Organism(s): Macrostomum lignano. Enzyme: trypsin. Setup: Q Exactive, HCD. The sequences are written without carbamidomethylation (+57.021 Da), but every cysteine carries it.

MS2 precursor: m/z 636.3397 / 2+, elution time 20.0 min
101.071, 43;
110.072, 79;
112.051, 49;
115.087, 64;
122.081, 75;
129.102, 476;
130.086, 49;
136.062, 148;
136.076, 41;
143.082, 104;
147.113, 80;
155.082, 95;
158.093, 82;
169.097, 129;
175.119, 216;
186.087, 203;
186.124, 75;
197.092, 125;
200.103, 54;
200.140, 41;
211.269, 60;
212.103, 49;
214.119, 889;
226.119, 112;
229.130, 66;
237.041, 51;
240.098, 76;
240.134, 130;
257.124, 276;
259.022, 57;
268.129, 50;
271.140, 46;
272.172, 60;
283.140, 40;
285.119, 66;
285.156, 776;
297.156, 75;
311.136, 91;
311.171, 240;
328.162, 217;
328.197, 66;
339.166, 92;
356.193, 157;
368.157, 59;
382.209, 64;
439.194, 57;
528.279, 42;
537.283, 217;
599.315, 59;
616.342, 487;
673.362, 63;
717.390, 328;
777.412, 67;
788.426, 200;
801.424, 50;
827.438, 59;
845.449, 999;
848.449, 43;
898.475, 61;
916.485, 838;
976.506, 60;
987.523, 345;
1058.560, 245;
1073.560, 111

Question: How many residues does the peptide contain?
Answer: A total of 14 residues.

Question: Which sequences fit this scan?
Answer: VNAAAGATPTTAAR
Match probability: 0.99
Other possibilities: -

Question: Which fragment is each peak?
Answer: y1+ at 175.119, y6+ at 616.342, y7+ at 717.390, y8+ at 788.426, y9+ at 845.449, y10+ at 916.485, y11+ at 987.523, y12+ at 1058.560, b2+ at 214.119, b3+ at 285.156, b4+ at 356.193, y1-NH3+ at 158.093, y2-NH3+ at 229.130, y6-NH3+ at 599.315, y9-H2O+ at 827.438, y10-H2O+ at 898.475, b2-NH3+ at 197.092, b3-NH3+ at 268.129, b4-NH3+ at 339.166, b7-H2O+ at 537.283, a2+ at 186.124, a4+ at 328.197, int. AA-CO at 115.087, int. AA at 143.082, int. NA at 186.087, int. AAG at 200.103, int. NAA at 257.124, int. AAAG at 271.140, int. NAAA at 328.162

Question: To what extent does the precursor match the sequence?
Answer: Against the calculated m/z of 636.3388, the error is +1.5 ppm.

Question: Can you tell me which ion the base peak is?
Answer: The ion at m/z 845.449 is y9+, corresponding to the last 9 residues (GATPTTAAR), charge 1+.